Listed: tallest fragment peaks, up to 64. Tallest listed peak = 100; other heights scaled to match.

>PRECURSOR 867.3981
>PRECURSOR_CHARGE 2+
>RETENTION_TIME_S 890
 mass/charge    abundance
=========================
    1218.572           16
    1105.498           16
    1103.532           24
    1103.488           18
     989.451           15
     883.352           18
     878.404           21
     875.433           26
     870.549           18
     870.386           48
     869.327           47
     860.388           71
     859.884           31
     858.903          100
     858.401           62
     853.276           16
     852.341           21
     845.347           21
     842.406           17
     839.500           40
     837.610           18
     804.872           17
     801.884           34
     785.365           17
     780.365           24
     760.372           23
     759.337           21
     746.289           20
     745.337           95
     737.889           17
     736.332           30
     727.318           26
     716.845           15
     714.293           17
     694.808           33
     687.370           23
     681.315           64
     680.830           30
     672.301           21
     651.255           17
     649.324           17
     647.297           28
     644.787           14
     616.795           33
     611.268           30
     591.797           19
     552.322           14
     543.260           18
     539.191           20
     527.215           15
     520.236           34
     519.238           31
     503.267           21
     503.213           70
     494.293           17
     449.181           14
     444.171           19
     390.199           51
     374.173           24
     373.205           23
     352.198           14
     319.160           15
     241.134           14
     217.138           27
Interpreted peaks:
mz,ion
319.160,y3 +DGK
390.199,y4 +A
519.238,y5 +E
647.297,y6 +Q
760.372,y7 +L
989.451,y9 +DN
1103.488,y10 +N
680.830,y12++ +EK
745.337,y13++ +E
801.884,y14++ +L
374.173,b3 +MLE
503.213,b4 +E
860.388,b7 +KND
672.301,y12-NH3++
736.332,y13-H2O++
217.138,a2
858.401,precursor-H2O++
858.903,precursor-NH3++
444.171,int(QEAD)
What it could be:
#1 MLEEKNDNLQEADGK	99%
Formula: C70H116N20O29S
Error: -7.0 ppm
Intensity explained: 43%
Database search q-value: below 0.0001
Protein match: DUF349 domain containing protein (NU08_3842, A0A444VTU9)
Position in protein: 1-15
Order not fixed by the main ion series: D13-K15

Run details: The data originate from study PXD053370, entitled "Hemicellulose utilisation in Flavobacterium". Organism: Flavobacterium sp. F52. Sample conditions: strain: DSM2064 (UW101); material: whole cells; medium: minimal A medium with xyloglucan. Proteolysis: trypsin. MS/MS acquired on Orbitrap Fusion.